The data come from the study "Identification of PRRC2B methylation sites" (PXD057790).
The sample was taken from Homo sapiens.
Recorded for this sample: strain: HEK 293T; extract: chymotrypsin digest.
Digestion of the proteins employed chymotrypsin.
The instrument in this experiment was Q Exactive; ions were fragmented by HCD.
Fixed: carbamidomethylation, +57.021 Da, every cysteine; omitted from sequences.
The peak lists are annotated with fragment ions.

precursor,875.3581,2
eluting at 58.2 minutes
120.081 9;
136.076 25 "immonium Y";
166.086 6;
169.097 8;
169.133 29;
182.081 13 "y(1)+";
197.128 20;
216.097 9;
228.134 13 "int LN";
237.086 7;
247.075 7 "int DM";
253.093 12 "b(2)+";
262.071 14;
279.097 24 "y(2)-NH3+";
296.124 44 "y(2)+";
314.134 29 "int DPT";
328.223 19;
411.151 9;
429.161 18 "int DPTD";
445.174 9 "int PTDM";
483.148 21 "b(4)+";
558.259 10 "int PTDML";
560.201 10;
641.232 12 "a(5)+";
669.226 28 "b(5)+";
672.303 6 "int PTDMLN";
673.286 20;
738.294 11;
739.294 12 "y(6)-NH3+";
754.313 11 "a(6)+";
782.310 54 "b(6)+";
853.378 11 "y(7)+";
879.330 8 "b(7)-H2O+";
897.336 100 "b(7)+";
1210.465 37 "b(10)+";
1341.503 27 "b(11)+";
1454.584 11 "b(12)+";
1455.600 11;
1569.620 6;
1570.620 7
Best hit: HDDDWIDPTDMLNY
Probability: 99%
Chemical formula: C76H104N18O28S
Calculated mass: 1748.6988 Da
Error: +1.6 ppm
Intensity explained: 74%
Cleavages seen: 9 of 13
Measured neutral mass: 1748.702 Da
Termini: one end was not made by the enzyme
Stretches of unproven order: H1-D2, P8-D10